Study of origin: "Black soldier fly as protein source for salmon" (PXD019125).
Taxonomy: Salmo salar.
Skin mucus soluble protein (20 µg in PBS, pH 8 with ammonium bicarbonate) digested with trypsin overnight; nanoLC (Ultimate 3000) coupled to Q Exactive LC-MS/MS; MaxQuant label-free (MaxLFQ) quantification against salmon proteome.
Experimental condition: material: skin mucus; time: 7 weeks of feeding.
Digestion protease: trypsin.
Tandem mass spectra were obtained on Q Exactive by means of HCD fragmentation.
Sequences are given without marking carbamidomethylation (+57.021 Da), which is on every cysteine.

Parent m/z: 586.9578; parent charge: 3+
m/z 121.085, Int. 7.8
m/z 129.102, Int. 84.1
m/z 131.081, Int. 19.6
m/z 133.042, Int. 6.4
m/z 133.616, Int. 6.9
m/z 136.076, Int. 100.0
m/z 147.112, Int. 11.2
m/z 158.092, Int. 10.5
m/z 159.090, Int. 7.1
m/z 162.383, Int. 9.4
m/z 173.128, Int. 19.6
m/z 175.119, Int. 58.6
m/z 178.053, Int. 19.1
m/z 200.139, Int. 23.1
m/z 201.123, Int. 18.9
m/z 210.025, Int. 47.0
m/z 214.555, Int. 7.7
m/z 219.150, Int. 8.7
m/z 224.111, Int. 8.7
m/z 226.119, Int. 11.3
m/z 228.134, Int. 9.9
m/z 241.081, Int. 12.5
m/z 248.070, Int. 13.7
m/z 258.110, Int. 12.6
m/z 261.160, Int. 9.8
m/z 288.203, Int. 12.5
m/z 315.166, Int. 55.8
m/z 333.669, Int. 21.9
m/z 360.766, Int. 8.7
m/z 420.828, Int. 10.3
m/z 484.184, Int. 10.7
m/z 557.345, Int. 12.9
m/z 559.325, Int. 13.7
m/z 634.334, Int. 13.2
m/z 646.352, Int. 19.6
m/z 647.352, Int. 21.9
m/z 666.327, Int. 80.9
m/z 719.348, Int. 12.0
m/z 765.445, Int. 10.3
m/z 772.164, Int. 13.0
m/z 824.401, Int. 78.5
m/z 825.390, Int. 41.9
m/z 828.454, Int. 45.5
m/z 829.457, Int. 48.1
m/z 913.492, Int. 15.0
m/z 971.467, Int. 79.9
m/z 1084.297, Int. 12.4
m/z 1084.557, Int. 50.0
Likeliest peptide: SCTVNILFGTPQEHR [high]
Mods: only the fixed ones; Formula: C75H119N23O24S; Calculated mass: 1757.8519 Da; Mass error: -0.2 ppm; Explained intensity: 37%; Backbone bonds with an ion: 6 of 14; Protein's organism: Salmo salar
Fragment assignments: {"immonium C(cam)": 133.042, "y1-NH3+": 158.092, "y1+": 175.119, "b2+": 248.070, "internal TVN": 315.166, "y5++": 333.669, "y5+": 666.327, "y7+": 824.401, "y8+": 971.467, "y9+": 1084.557}